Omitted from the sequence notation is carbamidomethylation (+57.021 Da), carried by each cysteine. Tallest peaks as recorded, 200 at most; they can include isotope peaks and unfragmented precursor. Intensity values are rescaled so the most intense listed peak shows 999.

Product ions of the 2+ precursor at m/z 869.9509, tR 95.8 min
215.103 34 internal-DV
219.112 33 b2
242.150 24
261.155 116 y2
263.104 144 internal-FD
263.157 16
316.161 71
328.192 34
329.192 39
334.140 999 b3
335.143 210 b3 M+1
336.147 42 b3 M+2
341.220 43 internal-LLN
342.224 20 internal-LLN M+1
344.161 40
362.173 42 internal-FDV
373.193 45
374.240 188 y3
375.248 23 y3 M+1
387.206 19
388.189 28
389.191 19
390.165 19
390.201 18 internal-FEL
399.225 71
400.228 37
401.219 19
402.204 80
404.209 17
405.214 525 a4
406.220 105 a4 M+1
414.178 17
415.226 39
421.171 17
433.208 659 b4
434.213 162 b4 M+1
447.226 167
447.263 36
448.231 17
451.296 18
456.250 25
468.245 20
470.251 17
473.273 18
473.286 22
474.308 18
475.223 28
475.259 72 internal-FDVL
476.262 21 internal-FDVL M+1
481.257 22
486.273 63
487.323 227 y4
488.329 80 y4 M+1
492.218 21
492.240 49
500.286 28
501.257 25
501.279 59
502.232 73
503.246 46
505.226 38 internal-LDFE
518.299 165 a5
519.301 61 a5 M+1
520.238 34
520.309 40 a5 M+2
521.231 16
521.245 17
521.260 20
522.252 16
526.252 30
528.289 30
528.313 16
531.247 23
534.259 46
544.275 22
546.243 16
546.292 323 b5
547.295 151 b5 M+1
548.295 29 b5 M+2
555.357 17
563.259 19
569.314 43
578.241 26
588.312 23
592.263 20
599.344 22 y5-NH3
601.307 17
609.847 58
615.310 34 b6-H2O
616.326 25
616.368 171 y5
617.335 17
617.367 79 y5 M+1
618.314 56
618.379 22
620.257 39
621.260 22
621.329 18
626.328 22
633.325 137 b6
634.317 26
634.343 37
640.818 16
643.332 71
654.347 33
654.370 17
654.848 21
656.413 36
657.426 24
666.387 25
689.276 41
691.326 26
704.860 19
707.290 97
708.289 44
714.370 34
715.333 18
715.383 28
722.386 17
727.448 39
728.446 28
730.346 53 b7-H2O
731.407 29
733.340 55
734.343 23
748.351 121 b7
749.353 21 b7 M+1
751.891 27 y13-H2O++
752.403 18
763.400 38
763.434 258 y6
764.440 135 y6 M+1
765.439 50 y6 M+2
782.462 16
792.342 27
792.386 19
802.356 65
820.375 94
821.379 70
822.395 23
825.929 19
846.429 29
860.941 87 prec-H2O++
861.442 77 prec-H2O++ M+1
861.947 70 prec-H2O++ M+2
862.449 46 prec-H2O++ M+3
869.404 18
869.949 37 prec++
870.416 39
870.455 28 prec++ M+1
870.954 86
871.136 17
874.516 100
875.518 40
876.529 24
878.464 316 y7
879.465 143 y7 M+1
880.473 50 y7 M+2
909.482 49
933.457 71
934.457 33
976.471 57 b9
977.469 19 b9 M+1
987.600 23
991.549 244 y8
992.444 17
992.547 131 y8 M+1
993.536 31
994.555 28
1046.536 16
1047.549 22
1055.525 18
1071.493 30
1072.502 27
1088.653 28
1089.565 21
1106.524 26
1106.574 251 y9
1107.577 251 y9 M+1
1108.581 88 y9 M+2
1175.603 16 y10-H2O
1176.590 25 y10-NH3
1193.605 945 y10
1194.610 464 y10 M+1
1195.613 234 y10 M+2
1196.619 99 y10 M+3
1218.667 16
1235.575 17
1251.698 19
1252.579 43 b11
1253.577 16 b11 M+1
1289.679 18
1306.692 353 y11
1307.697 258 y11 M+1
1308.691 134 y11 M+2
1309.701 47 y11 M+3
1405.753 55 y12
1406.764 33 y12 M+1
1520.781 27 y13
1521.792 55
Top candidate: AFDVLSDLDFELLNK
Confidence in the match: 0.99
Competing matches: none
Mods: none; Monoisotopic mass: 1737.8825 Da; Precursor error: +2.7 ppm; Explained intensity: 71%; Cleavages seen: 12 of 14; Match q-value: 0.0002; Neutral mass: 1737.887 Da; Peptide ends: one end was not made by the enzyme

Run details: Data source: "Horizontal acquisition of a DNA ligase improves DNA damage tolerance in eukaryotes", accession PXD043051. Species sampled: Adineta vaga. Sample conditions: material: whole animal soluble protein extract. Proteolytic enzyme: trypsin. Instrument: timsTOF Pro.